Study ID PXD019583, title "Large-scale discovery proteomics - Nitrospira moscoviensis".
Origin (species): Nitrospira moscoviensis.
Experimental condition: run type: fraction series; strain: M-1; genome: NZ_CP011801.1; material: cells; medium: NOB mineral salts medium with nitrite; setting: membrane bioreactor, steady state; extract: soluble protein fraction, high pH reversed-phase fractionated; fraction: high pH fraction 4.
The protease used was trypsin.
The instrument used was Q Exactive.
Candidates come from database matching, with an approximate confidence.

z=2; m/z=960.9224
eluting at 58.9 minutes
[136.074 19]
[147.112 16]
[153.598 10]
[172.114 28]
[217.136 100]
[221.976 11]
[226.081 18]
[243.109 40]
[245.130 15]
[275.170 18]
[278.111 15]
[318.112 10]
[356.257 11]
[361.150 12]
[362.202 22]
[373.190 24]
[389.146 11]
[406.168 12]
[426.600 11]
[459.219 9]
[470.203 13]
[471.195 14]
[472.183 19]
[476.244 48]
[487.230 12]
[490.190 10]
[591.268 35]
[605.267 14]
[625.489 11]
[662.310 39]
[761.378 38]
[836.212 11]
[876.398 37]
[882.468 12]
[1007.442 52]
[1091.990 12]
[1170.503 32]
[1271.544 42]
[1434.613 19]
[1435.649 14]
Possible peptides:
* MIQNYTYMDVADNSGAK (confidence 0.99)
Modifications: none | Molecular formula: C81H125N21O29S2 | Calculated mass: 1919.8393 Da | From protein: Large ribosomal subunit protein uL14 (rplN, A0A0K2G9V3) | Location: 1-17 | Taxon: Nitrospira moscoviensis | Order taken from the database: M1-I2, G15-A16
Assignments: 136.07 is imm Y; 147.11 is y1; 217.14 is a2; 243.11 is internal-QN; 245.13 is b2; 275.17 is y3; 278.11 is internal-NY; 362.20 is y4; 373.19 is b3; 406.17 is internal-QNY; 459.22 is y5-NH3; 470.20 is b4-NH3; 476.24 is y5; 487.23 is b4; 591.27 is y6; 662.31 is y7; 761.38 is y8; 876.40 is y9; 1007.44 is y10; 1170.50 is y11; 1271.54 is y12; 1434.61 is y13